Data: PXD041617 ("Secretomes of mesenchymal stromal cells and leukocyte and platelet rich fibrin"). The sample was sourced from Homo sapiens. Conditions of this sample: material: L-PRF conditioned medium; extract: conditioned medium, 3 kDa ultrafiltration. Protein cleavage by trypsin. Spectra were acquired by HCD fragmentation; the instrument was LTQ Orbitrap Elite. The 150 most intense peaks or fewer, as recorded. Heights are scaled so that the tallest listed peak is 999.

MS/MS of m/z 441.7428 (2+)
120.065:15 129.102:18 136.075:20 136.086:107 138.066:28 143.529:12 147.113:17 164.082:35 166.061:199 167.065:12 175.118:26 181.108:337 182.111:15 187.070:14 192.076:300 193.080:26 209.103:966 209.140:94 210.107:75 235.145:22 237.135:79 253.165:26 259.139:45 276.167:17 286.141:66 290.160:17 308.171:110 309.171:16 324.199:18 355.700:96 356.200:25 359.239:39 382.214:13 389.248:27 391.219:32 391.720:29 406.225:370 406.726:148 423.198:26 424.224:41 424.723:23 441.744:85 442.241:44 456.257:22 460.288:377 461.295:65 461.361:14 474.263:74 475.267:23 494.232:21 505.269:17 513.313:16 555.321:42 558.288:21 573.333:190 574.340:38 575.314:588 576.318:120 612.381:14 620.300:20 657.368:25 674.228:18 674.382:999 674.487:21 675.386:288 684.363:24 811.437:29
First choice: AHVDALRT
Certainty: firm
Modified residues: none
Formula: C37H63N13O12
Calculated mass: 881.4719 Da
Precursor mass error: -1.0 ppm
Explained intensity: 75%
Bonds covered: 7 of 7
Protein: Apolipoprotein A-I (APOA1, P02647)
Precursor neutral mass: 881.471 Da
Marked peaks: 120.065 = y1, 181.108 = a2, 182.111 = a2+i, 187.070 = int. DA, 209.103 = b2, 209.140 = int. HV-CO, 210.107 = b2+i, 237.135 = int. HV, 259.139 = y2-NH3, 276.167 = y2, 286.141 = int. VDA, 290.160 = b3-H2O, 308.171 = b3, 382.214 = b7(2+), 389.248 = y3, 406.225 = y7(2+), 406.726 = y7(2+)+i, 423.198 = b4, 441.744 = prec(2+), 442.241 = prec(2+)+i, 456.257 = int. DALR, 460.288 = y4, 461.295 = y4+i, 494.232 = b5, 558.288 = y5-NH3, 575.314 = y5, 576.318 = y5+i, 674.382 = y6, 675.386 = y6+i, 811.437 = y7